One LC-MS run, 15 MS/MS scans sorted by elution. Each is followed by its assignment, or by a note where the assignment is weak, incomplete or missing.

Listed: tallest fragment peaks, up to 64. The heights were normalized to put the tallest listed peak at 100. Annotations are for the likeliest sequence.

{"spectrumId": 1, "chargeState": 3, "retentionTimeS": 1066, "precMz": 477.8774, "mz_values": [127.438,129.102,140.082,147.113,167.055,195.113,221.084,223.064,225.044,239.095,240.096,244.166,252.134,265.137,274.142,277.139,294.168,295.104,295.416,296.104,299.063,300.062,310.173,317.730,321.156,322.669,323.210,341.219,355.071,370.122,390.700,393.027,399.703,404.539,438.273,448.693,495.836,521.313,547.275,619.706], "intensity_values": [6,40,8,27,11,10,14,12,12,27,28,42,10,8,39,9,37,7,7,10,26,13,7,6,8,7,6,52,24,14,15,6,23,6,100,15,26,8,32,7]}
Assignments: y1+ +K (147.11), y2+ +P (244.17), y3+ +P (341.22), y4+ +P (438.27), b2+ +HR (294.17), y1-H2O+ (129.10), y3-H2O+ (323.21), y5-H3PO4+ (521.31), b2-NH3+ (277.14), b5-H3PO4+ (547.28), b5-H3PO4++ (274.14), b6-H3PO4++ (322.67), b8-H3PO4++ (448.69), int(PP) (195.11)
Best hit: HRPSS[Phospho]PAT[Phospho]PPPK
Match probability: 0.80
Competing matches: HRPS[Phospho]SPAT[Phospho]PPPK (0.15)
Positional isomers that this scan does not fully resolve.
Observed mass: 1430.610 Da

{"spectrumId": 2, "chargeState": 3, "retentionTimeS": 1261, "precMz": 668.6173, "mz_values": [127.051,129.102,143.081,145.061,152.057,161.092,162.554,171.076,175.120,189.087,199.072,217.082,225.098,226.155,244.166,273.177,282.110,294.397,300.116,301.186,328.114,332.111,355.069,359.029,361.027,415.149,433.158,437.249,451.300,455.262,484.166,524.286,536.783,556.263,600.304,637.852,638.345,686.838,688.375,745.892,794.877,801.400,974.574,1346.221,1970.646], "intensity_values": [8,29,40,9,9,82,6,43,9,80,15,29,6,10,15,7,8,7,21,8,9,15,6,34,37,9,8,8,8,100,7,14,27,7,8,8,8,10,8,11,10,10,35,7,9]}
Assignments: y2+ +PK (244.17), y3+ +G (301.19), y5+ +PG (455.26), y10++ (536.78), b2+ +TS (189.09), b4+ +ED (433.16), y1-H2O+ (129.10), y2-H2O+ (226.16), y6-H3PO4+ (524.29), y10-H3PO4+ (974.57), y14-H3PO4++ (686.84), y16-H3PO4++ (794.88), b2-H2O+ (171.08), b3-H2O+ (300.12), b4-H2O+ (415.15), a2+ (161.09), int(SG-H2O) (127.05), int(SG) (145.06), int(SE-H2O) (199.07), int(SE) (217.08), int(SED) (332.11), int(PPKK) (451.30)
Best hit: TSEDTSSGS[Phospho]PPKKS[Phospho]PGGPK
Match probability: 0.60
Competing matches: TSEDTS[Phospho]SGSPPKKS[Phospho]PGGPK (0.20); TSEDTSS[Phospho]GSPPKKS[Phospho]PGGPK (0.20)
Positional isomers that this scan does not fully resolve.
Observed mass: 2002.830 Da

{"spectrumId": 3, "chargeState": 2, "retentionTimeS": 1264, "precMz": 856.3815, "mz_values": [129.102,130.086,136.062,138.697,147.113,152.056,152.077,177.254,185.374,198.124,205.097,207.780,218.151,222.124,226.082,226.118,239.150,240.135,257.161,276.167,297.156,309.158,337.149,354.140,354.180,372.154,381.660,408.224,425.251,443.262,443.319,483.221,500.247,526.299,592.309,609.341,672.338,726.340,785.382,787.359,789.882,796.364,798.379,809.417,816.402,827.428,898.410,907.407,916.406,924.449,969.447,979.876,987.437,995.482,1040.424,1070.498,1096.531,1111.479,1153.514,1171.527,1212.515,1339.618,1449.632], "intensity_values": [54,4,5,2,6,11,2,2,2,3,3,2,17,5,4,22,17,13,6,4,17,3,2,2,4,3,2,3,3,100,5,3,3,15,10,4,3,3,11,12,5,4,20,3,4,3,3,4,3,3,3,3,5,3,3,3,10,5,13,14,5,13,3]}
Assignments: y1+ +K (147.11), y2+ +A (218.15), y4+ +PQ (443.26), y7+ +ATT[Phospho] (796.36), y9+ +DE (1040.42), y10+ +A (1111.48), y11+ +T (1212.52), b2+ +KQ (257.16), b4+ +NE (500.25), b6+ +TA (672.34), b7+ +D (787.36), b8+ +E (916.41), b9+ +A (987.44), y1-H2O+ (129.10), y1-NH3+ (130.09), y4-H2O+ (425.25), y5-H3PO4+ (526.30), y8-H3PO4+ (827.43), b2-H2O+ (239.15), b2-NH3+ (240.14), b3-NH3+ (354.18), b4-NH3+ (483.22), b11-H3PO4+ (1171.53), int(PQ-CO) (198.12), int(PQ) (226.12), int(PQA) (297.16), int(QNE-H2O) (354.14), int(QNE) (372.15)
Best hit: KQNETADEATT[Phospho]PQAK
Match probability: 0.98
Mods: phosphorylation on T11; Observed mass: 1710.748 Da; Order taken from the database: K1-Q2, N3-E4, T10-T11, P12-Q13

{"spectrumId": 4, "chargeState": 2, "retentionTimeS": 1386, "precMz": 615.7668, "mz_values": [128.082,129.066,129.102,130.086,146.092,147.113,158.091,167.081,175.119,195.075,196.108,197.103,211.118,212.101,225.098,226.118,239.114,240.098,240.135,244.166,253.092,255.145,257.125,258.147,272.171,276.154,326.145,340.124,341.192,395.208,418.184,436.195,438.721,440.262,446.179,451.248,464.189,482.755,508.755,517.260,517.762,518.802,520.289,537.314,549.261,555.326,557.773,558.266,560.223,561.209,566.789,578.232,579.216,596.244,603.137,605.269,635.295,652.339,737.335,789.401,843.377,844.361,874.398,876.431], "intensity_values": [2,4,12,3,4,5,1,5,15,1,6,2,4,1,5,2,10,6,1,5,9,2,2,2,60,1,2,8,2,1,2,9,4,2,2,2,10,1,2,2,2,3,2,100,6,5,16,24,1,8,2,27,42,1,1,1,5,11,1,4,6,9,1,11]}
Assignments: y1+ +R (175.12), y2+ +P (272.17), y5+ +PVS[Phospho] (635.30), b2+ +QQ (257.13), b5+ +SHD (596.24), y1-NH3+ (158.09), y2-NH3+ (255.15), y3-H3PO4+ (341.19), y4-H3PO4+ (440.26), y5-H3PO4+ (537.31), y6-H3PO4+ (652.34), y7-H3PO4+ (789.40), y7-H3PO4++ (395.21), y8-H3PO4+ (876.43), y8-H3PO4++ (438.72), b2-H2O+ (239.11), b2-NH3+ (240.10), b3-H2O+ (326.15), b4-NH3+ (464.19), b5-H2O+ (578.23), b5-NH3+ (579.22), parent-H3PO4++ (566.79), int(SH-CO) (197.10), int(SH) (225.10), int(HD) (253.09), int(SHD) (340.12)
Best hit: QQSHDPVS[Phospho]PR
Match probability: 0.99
Mods: phosphorylation on S8; Observed mass: 1229.519 Da; Order taken from the database: S3-D5, P6-S8

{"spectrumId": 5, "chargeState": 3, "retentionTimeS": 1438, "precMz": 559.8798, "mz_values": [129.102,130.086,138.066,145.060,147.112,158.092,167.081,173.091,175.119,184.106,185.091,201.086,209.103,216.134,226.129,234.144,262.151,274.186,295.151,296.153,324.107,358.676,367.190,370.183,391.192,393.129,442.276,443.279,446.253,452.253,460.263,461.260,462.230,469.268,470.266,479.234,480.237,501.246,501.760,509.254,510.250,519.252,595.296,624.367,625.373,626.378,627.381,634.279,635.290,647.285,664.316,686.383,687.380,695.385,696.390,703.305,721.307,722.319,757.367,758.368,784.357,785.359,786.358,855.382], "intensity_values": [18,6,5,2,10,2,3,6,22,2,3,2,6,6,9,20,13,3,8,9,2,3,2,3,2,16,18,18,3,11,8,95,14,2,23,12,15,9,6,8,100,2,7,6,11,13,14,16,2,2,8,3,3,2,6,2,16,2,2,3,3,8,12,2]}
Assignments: y1+ +R (175.12), y2+ +S (262.15), y3+ +E (391.19), y4+ +A (462.23), y6+ +GD (634.28), y7+ +S (721.31), b2+ +SG (145.06), y1-NH3+ (158.09), y7-H2O+ (703.31), b4-H3PO4+ (370.18), b6-H3PO4+ (595.30)
Best hit: SGS[Phospho]RPQS[Phospho]PSGDAESR
Match probability: 0.60
Competing matches: S[Phospho]GSRPQS[Phospho]PSGDAESR (0.25)
Positional isomers that this scan does not fully resolve.
Observed mass: 1676.618 Da

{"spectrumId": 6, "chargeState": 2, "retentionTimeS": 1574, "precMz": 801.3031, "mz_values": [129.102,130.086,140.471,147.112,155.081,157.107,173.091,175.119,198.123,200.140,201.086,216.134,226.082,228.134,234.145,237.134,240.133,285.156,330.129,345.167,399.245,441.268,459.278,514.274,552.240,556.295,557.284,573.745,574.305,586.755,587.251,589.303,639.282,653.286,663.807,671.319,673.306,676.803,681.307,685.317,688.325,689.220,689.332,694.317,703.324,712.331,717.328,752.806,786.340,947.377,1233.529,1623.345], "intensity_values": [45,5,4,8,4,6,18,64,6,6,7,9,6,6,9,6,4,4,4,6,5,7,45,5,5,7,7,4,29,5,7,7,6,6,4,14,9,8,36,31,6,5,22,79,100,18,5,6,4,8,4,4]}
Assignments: y1+ +R (175.12), y4+ +AGR (459.28), y5+ +D (574.31), y6+ +D (689.33), y6++ (345.17), b2+ +KS (216.13), y1-H2O+ (157.11), y4-H2O+ (441.27), y5-H2O+ (556.30), y5-NH3+ (557.28), y6-H2O+ (671.32), y7-H2O+ (786.34), b2-H2O+ (198.12), b3-H3PO4+ (285.16)
Best hit: KSS[Phospho]TS[Phospho]FDDDAGRR
Match probability: 0.55
Competing matches: KSS[Phospho]T[Phospho]SFDDDAGRR (0.25); KSST[Phospho]S[Phospho]FDDDAGRR (0.10)
Positional isomers that this scan does not fully resolve.
Observed mass: 1600.592 Da

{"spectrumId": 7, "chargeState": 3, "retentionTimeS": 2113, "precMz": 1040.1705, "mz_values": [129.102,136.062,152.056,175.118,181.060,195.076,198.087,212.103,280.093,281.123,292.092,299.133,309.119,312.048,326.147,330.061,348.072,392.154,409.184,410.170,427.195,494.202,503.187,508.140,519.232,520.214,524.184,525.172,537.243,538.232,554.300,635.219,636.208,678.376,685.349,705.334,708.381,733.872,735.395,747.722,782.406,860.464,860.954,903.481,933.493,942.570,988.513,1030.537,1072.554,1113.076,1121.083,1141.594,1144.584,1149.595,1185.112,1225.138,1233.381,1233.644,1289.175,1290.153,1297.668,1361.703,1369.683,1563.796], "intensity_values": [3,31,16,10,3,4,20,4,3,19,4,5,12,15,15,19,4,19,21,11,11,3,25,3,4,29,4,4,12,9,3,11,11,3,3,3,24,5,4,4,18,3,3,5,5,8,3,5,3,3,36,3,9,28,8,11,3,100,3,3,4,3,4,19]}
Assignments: y1+ +R (175.12), y5+ (554.30), y7+ +PG (708.38), y9+ +PQ (933.49), y10+ +P (1030.54), y12+ +GG (1144.58), y14+ +PQ (1369.68), y14++ (685.35), y15++ +P (733.87), y16+ +P (1563.80), y16++ (782.41), y17++ +R (860.46), y19++ +QQ (988.51), y21++ +PA (1072.55), y22++ +P (1121.08), y23++ +G (1149.60), y24++ +A (1185.11), y25++ +P (1233.64), y26++ +Q (1297.67), y27++ +Q (1361.70), b4+ (525.17), y25-NH3++ (1225.14), y26-NH3++ (1289.18), b2-H2O+ (212.10), b3-H3PO4+ (299.13), b4-H3PO4+ (427.20), b4-NH3+ (508.14), b5-H2O+ (635.22), b5-NH3+ (636.21)
Best hit: QTS[Phospho]QQPAGPPAQQRPPPQGGPPQPGPGPQR
Match probability: 0.55
Competing matches: QT[Phospho]SQQPAGPPAQQRPPPQGGPPQPGPGPQR (0.45)
Positional isomers that this scan does not fully resolve.
Observed mass: 3117.490 Da

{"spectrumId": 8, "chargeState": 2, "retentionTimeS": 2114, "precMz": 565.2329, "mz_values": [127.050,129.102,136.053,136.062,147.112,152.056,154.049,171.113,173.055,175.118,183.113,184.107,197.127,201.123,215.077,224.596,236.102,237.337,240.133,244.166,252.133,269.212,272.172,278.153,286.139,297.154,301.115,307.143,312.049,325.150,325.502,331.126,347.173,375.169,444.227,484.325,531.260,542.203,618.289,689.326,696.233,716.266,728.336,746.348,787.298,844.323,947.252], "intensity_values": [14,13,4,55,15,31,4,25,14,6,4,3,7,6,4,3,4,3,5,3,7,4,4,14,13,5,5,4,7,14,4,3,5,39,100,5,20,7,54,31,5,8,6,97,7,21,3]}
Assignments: y1+ +K (147.11), y2+ +M (278.15), y4+ +PS[Phospho] (542.20), y6+ +SS (716.27), y7+ +A (787.30), y8+ +G (844.32), b2+ +GD (173.06), b3+ +L (286.14), y1-H2O+ (129.10), y3-H3PO4+ (347.17), y4-H3PO4+ (444.23), y5-H3PO4+ (531.26), y6-H3PO4+ (618.29), y7-H3PO4+ (689.33), y8-H3PO4+ (746.35), b4-H2O+ (325.15), int(LG) (171.11)
Best hit: GDLGASSPS[Phospho]MK
Match probability: 0.99
Mods: phosphorylation on S9; Observed mass: 1128.451 Da; Order taken from the database: G1-D2, P8-S9

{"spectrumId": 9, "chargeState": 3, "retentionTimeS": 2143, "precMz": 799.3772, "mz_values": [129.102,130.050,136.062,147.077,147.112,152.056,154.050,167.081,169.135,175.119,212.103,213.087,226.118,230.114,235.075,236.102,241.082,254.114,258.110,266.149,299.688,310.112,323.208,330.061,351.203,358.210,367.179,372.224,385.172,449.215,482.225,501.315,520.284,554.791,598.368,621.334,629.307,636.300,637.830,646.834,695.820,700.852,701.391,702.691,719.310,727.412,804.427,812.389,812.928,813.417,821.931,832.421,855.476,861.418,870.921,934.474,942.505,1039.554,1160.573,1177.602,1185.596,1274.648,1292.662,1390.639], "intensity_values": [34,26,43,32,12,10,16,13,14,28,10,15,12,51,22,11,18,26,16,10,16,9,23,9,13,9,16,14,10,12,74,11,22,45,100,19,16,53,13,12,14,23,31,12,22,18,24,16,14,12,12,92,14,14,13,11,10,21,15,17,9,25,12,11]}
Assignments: y1+ +R (175.12), y4+ +PTK (501.32), y5+ +P (598.37), y5++ (299.69), y6+ +E (727.41), y7+ +Q (855.48), y8+ +S (942.51), y9+ +P (1039.55), y9++ (520.28), y12+ +PSS[Phospho] (1390.64), y12++ (695.82), y16++ (870.92), y10-H3PO4++ (554.79), y12-H3PO4+ (1292.66), y12-H3PO4++ (646.83), y16-H3PO4++ (821.93), b3-H2O+ (254.11), a2+ (147.08), int(PPA) (266.15), int(PGPV) (351.20), int(PATD) (385.17), int(PPATD) (482.23), int(PSQEPP) (636.30)
Best hit: SSPPATDPGPVPSS[Phospho]PSQEPPTKR
Match probability: 0.85
Competing matches: SSPPATDPGPVPS[Phospho]SPSQEPPTKR (0.05)
Positional isomers that this scan does not fully resolve.
Mods: phosphorylation on S14; Observed mass: 2395.110 Da; Order taken from the database: S1-D7, P8-V11, P12-S14, P20-K22

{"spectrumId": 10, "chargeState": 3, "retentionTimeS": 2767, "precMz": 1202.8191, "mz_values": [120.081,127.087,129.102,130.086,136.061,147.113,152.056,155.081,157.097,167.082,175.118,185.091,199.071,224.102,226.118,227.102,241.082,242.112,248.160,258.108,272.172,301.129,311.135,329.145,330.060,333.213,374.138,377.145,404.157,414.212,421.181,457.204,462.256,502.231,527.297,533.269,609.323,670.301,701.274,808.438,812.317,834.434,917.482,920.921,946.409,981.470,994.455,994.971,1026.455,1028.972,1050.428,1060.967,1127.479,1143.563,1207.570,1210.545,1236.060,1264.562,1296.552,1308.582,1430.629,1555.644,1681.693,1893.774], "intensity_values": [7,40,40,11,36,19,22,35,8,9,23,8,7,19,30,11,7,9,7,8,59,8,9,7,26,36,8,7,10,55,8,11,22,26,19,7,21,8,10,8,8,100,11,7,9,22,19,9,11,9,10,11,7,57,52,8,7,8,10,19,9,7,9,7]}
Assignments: y1+ +K (147.11), y3+ +SV (333.21), y4+ +E (462.26), y5+ +F (609.32), y7+ +PQ (834.43), y8+ +M[Oxidation] (981.47), y10+ +PE (1207.57), y18++ (1026.46), b2+ +GP (155.08), b3+ +S (242.11), b4+ +S (329.15), b5+ +Q (457.20), b7+ +ED (701.27), y1-H2O+ (129.10), y1-NH3+ (130.09), y10-CH4SO+ (1143.56), y18-CH4SO++ (994.46), y19-H3PO4++ (1060.97), b3-H2O+ (224.10), b4-H2O+ (311.14), b32-H3PO4++ (1681.69), a2+ (127.09), int(PS-CO) (157.10), int(PS-H2O) (167.08), int(PS) (185.09), int(PQ) (226.12), int(PE) (227.10), int(QE) (258.11), int(PEM[Oxidation]) (374.14), int(PQFE) (502.23), imm. F (120.08)
Best hit: GPSSQEDESGGLEDS[Phospho]PDRGAC[Carbamidomethyl]STPEM[Oxidation]PQFESVK
Match probability: 0.65
Competing matches: GPSSQEDESGGLEDSPDRGAC[Carbamidomethyl]ST[Phospho]PEM[Oxidation]PQFESVK (0.10); GPSSQEDESGGLEDSPDRGAC[Carbamidomethyl]S[Phospho]TPEM[Oxidation]PQFESVK (0.05); GPSSQEDES[Phospho]GGLEDSPDRGAC[Carbamidomethyl]STPEM[Oxidation]PQFESVK (0.05)
Positional isomers that this scan does not fully resolve.
Observed mass: 3605.435 Da

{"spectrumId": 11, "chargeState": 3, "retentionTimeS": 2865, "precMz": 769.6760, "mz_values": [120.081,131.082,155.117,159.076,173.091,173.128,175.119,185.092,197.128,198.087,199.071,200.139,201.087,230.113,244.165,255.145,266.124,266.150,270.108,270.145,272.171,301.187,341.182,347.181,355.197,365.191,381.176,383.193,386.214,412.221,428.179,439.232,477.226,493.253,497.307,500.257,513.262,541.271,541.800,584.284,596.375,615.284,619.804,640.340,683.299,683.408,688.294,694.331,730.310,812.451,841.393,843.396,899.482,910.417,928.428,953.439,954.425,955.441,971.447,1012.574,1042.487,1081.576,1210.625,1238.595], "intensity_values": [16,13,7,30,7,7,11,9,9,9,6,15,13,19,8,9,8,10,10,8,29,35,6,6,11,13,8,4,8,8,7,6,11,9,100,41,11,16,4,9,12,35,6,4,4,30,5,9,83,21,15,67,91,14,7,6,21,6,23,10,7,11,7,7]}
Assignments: y1+ +R (175.12), y2+ +P (272.17), y3+ +N (386.21), y4+ +N (500.26), y5+ +D (615.28), y6+ +D (730.31), y7+ +I (843.40), y8+ +Q (971.45), y9+ +A (1042.49), b3+ +NLH (365.19), b4+ +Q (493.25), b6+ +SN (694.33), b7+ +F (841.39), b8+ +S (928.43), y2-NH3+ (255.15), y8-H2O+ (953.44), y8-NH3+ (954.43), y8-H2O++ (477.23), b3-H2O+ (347.18), b8-H2O+ (910.42), b11-H3PO4++ (584.28), b12-H3PO4+ (1238.60), b12-H3PO4++ (619.80), a2+ (200.14), int(HQ) (266.12), imm. F (120.08)
Best hit: NLHQSNFSLS[Phospho]GAQIDDNNPR
Match probability: 0.95
Competing matches: NLHQSNFS[Phospho]LSGAQIDDNNPR (0.05)
Positional isomers that this scan does not fully resolve.
Mods: phosphorylation on S10; Observed mass: 2306.006 Da; Order taken from the database: N1-H3, S5-N6, L9-G11

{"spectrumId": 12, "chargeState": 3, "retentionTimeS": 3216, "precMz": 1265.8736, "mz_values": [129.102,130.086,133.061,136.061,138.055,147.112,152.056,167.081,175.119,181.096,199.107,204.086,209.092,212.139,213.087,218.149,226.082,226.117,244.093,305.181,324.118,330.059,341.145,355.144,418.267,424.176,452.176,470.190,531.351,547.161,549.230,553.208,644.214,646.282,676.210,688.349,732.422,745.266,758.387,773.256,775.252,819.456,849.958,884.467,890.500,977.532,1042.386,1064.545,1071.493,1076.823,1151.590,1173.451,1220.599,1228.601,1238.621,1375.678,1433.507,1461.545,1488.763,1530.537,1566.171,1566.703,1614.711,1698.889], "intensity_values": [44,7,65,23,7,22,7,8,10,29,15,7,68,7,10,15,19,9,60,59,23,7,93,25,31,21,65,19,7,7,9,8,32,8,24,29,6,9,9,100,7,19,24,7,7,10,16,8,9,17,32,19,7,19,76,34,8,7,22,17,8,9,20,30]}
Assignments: y1+ +K (147.11), y2+ +A (218.15), y3+ +S (305.18), y4+ +L (418.27), y5+ +I (531.35), y7+ +SN (732.42), y8+ +S (819.46), y9+ +A (890.50), y10+ +S (977.53), y11+ +S (1064.55), y12+ +S (1151.59), y13+ +S (1238.62), y14+ +H (1375.68), y14++ (688.35), y15+ +L (1488.76), y17+ +PI (1698.89), y17++ (849.96), b4+ (470.19), y1-H2O+ (129.10), y1-NH3+ (130.09), y13-H2O+ (1220.60), y18-H3PO4++ (884.47), y24-H3PO4++ (1228.60), y29-H3PO4++ (1566.17), y30-H3PO4++ (1614.71), b2-H2O+ (209.09), b3-H2O+ (324.12), b4-H2O+ (452.18), b5-H2O+ (549.23), b6-H2O+ (646.28), a2+ (199.11), int(PD) (213.09), int(QP) (226.12), int(DQ) (244.09), int(PDQ) (341.15), int(PPC[Carbamidomethyl]) (355.14), int(PC[Carbamidomethyl]C[Carbamidomethyl]E) (547.16), int(PPC[Carbamidomethyl]C[Carbamidomethyl]E) (644.21), int(PC[Carbamidomethyl]C[Carbamidomethyl]EE) (676.21), int(PPC[Carbamidomethyl]C[Carbamidomethyl]EE) (773.26)
Best hit: EPDQPPC[Carbamidomethyl]C[Carbamidomethyl]EEPTAMC[Carbamidomethyl]QS[Phospho]PILHSSSSASSNILSAK
Match probability: 0.98
Mods: carbamidomethylation on C7, carbamidomethylation on C8, carbamidomethylation on C15 and phosphorylation on S17; Observed mass: 3794.599 Da; Order taken from the database: E1-Q4, P5-S17, P18-I19, S28-N29

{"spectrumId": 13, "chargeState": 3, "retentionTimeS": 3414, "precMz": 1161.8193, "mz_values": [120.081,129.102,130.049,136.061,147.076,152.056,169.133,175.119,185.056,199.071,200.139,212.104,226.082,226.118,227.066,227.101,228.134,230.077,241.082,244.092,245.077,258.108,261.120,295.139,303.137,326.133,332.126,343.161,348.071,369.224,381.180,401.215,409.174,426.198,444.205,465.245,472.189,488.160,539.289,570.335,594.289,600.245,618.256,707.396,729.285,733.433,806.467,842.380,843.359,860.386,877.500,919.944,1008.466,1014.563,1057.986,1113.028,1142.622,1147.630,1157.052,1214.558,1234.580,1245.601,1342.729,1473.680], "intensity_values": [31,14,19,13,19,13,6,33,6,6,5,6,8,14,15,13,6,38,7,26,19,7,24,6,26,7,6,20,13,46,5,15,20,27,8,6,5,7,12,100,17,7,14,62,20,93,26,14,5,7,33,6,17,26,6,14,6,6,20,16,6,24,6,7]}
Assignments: y1+ +R (175.12), y5+ (570.34), y6+ +H (707.40), y7+ +V (806.47), y8+ +A (877.50), y9+ +H (1014.56), y10+ +Q (1142.62), y12+ +SL (1342.73), y21-H3PO4++ (1157.05), y22-H3PO4++ (1214.56), b6-H3PO4+ (618.26), b8-H3PO4+ (860.39), imm. F (120.08)
Best hit: GTFS[Phospho]DQELDAQS[Phospho]LDDEDDSLQHAVHPALNR
Match probability: 0.65
Competing matches: GT[Phospho]FSDQELDAQS[Phospho]LDDEDDSLQHAVHPALNR (0.20)
Positional isomers that this scan does not fully resolve.
Observed mass: 3482.436 Da

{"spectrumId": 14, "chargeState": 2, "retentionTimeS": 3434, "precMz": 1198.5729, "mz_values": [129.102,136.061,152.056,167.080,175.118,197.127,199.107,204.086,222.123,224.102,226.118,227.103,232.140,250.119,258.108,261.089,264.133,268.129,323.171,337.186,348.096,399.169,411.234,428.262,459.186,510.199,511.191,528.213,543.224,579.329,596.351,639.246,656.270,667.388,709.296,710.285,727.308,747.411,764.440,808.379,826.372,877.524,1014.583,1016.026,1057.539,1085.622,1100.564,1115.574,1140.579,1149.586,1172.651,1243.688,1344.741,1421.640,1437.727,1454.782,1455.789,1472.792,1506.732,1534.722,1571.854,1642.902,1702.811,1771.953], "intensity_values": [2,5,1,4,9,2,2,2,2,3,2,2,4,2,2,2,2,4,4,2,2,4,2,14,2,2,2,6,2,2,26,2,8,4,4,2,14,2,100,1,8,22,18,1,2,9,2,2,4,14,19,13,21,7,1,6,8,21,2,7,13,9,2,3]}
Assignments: y1+ +R (175.12), y2+ +G (232.14), y4+ +PV (428.26), y6+ +PA (596.35), y7+ +A (667.39), y8+ +P (764.44), y9+ +L (877.52), y10+ +H (1014.58), y11+ +A (1085.62), y12+ +S (1172.65), y13+ +A (1243.69), y14+ +T (1344.74), y15+ +Q (1472.79), y16+ +V (1571.85), y17+ +A (1642.90), y20++ +MEQ (1016.03), y4-NH3+ (411.23), y6-NH3+ (579.33), y8-NH3+ (747.41), y15-H2O+ (1454.78), y21-H2O++ (1057.54), b2-H3PO4+ (167.08), b3-H3PO4+ (268.13), b3-H2O+ (348.10), b4-H3PO4+ (399.17), b5-H3PO4+ (528.21), b6-H3PO4+ (656.27), b7-H3PO4+ (727.31), b8-H3PO4+ (826.37), b14-H3PO4+ (1421.64), b15-H3PO4+ (1534.72), b17-H3PO4+ (1702.81), parent-H3PO4++ (1149.59), int(PV) (197.13), int(PT) (199.11), int(EQ) (258.11), int(ME) (261.09), int(PAPA) (337.19), y15-H2O+ iso1 (1455.79)
Best hit: S[Phospho]PTMEQAVQTASAHLPAPAPVGR
Match probability: 0.50
Competing matches: SPT[Phospho]MEQAVQTASAHLPAPAPVGR (0.45)
Positional isomers that this scan does not fully resolve.
Observed mass: 2395.131 Da

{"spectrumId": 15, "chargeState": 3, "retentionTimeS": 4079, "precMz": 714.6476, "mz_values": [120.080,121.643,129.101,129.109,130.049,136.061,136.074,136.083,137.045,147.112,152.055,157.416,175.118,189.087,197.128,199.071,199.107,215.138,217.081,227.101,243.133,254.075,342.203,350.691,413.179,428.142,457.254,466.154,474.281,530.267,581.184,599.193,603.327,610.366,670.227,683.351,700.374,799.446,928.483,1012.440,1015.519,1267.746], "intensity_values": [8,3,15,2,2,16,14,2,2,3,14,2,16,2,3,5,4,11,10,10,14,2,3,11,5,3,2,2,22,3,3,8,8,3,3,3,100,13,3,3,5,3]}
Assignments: y1+ +R (175.12), y3+ +WL (474.28), y4+ +E (603.33), y5+ +P (700.37), y5++ (350.69), y6+ +V (799.45), y7+ +E (928.48), y8+ +S (1015.52), b2+ +LE (243.13), b3+ +V (342.20), y3-NH3+ (457.25), y5-NH3+ (683.35), a2+ (215.14), int(TS) (189.09), int(VP) (197.13), int(SE-H2O) (199.07), int(PE-CO) (199.11), int(SE) (217.08), int(PE) (227.10), int(PEW) (413.18)
Best hit: LEVTSDS[Phospho]EDASEVPEWLR
Match probability: 0.45
Competing matches: LEVTS[Phospho]DSEDASEVPEWLR (0.35); LEVT[Phospho]SDSEDASEVPEWLR (0.15)
Positional isomers that this scan does not fully resolve.
Observed mass: 2140.921 Da

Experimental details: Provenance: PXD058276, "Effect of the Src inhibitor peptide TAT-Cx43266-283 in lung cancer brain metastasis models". The sample was obtained from Mus musculus. Experimental condition: extract: phosphopeptides (titanium dioxide enrichment). Proteins were cut into peptides with trypsin. Run on Q Exactive.